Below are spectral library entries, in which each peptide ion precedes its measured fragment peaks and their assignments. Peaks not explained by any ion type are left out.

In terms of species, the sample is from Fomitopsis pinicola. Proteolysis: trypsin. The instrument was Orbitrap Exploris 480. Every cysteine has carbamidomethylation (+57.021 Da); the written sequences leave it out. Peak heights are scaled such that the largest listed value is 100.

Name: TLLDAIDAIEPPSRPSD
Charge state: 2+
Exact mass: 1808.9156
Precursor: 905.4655
m/z & intensità (%) & assegnazione \\
187.144 & 25 & a2 \\
215.139 & 30 & b2 \\
229.117 & 5 & internal LD \\
300.155 & 9 & internal LDA \\
443.248 & 8 & b4 \\
486.294 & 7 & a5 \\
496.276 & 12 & b5-H2O \\
514.289 & 15 & b5 \\
658.316 & 10 & y6 \\
738.342 & 11 & y7-NH3 \\
755.370 & 100 & y7 \\
813.430 & 9 & b8 \\
866.389 & 8 & y8-H2O \\
884.416 & 27 & y8 \\
980.474 & 12 & y9-NH3 \\
997.495 & 20 & y9 \\
1068.532 & 18 & y10 \\
1183.557 & 40 & y11 \\
1296.640 & 17 & y12 \\
1482.707 & 11 & y14 \\
//
Est. probability: 0.99

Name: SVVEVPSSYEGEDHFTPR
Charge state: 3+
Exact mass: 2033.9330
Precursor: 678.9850
m/z & intensità (%) & assegnazione \\
136.075 & 14 & imm. Y \\
157.098 & 15 & internal PS-CO \\
159.113 & 100 & a2 \\
167.081 & 14 & internal PS-H2O \\
185.092 & 24 & internal PS \\
187.108 & 98 & b2 \\
201.124 & 26 & internal VE-CO \\
229.119 & 83 & internal VE \\
254.114 & 20 & internal PSS-H2O \\
268.165 & 10 & b3-H2O \\
272.125 & 8 & internal PSS \\
272.171 & 22 & y2 \\
286.176 & 30 & b3 \\
328.186 & 9 & internal VVE \\
373.220 & 19 & y3 \\
397.208 & 14 & b4-H2O \\
415.219 & 30 & b4 \\
520.288 & 17 & y4 \\
544.249 & 8 & y9++ \\
657.353 & 34 & y5 \\
669.292 & 17 & y11++ \\
712.802 & 17 & y12++ \\
713.309 & 26 & y12++ iso1 \\
761.335 & 97 & y13++ \\
772.374 & 18 & y6 \\
810.867 & 13 & y14++ \\
958.436 & 48 & y8 \\
1087.485 & 26 & y9 \\
1250.539 & 27 & y10 \\
1337.566 & 17 & y11 \\
1424.607 & 21 & y12 \\
1521.666 & 20 & y13 \\
//
Est. probability: 0.99

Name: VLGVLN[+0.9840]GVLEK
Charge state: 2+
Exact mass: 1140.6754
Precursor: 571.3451
m/z & intensità (%) & assegnazione \\
129.103 & 31 & y1-H2O \\
147.112 & 16 & y1 \\
185.164 & 100 & a2 \\
213.160 & 38 & b2 \\
258.145 & 9 & y2-H2O \\
270.182 & 57 & b3 \\
389.247 & 33 & y3 \\
545.330 & 18 & y5 \\
660.359 & 45 & y6 \\
773.440 & 52 & y7 \\
929.530 & 75 & y9 \\
1042.621 & 13 & y10 \\
//
Est. probability: 0.99

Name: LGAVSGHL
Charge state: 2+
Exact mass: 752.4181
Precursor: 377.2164
m/z & intensità (%) & assegnazione \\
143.117 & 50 & a2 \\
171.113 & 87 & b2 \\
195.088 & 20 & internal GH \\
242.151 & 26 & b3 \\
269.161 & 51 & y2 \\
282.121 & 25 & internal SGH \\
326.181 & 33 & y3 \\
413.214 & 65 & y4 \\
512.282 & 24 & y5 \\
583.321 & 33 & y6 \\
622.328 & 12 & b7 \\
640.341 & 100 & y7 \\
//
Est. probability: 0.99